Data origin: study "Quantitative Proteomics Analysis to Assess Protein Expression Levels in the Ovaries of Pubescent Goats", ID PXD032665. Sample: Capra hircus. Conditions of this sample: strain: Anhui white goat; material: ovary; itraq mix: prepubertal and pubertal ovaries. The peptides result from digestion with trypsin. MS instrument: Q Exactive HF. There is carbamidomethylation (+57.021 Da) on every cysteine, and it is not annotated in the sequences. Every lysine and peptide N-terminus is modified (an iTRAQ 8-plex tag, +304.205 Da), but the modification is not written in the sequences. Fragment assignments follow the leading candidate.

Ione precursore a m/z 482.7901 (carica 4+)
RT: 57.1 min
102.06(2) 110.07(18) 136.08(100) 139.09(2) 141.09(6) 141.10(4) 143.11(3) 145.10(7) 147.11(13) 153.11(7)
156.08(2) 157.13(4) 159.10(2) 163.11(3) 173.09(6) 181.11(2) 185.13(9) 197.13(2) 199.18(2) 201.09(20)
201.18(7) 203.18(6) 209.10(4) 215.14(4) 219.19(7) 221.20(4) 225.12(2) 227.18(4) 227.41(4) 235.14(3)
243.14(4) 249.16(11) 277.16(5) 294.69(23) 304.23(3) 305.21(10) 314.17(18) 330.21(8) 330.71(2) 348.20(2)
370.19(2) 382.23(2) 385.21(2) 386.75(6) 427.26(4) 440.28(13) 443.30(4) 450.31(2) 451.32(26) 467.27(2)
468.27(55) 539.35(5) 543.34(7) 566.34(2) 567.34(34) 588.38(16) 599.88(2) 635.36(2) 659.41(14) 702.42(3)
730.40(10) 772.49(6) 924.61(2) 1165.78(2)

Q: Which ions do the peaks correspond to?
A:
451.32 → y1
588.38 → y2
294.69 → y2++
659.41 → y3
330.21 → y3++
772.49 → y4
386.75 → y4++
443.30 → y5++
543.34 → y7++
599.88 → y8++
468.27 → b1
567.34 → b2
730.40 → b3
440.28 → a1
539.35 → a2
702.42 → a3
157.13 → internal IA-CO
173.09 → internal AE-CO
181.11 → internal AH-CO
185.13 → internal IA
199.18 → internal LL-CO
201.09 → internal AE
209.10 → internal AH
225.12 → internal EL-H2O
227.18 → internal LL
243.14 → internal EL
249.16 → internal YI-CO
277.16 → internal YI
314.17 → internal IAE
427.26 → internal IAEL
102.06 → imm(E)
110.07 → imm(H)
136.08 → imm(Y)
305.21 → intact tag

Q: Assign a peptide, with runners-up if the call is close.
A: YVYIAELLAHK
Est. probability: 0.99

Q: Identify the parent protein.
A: Paraoxonase (A0A8C2NP75), residues 254 to 264; it is shared, with other genes numbering 2.

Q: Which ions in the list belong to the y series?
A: y1, y2, y3, y4, y5, y7 and y8.

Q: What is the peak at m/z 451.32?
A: m/z 451.32, ion y1, the last residue (K), charge 1+.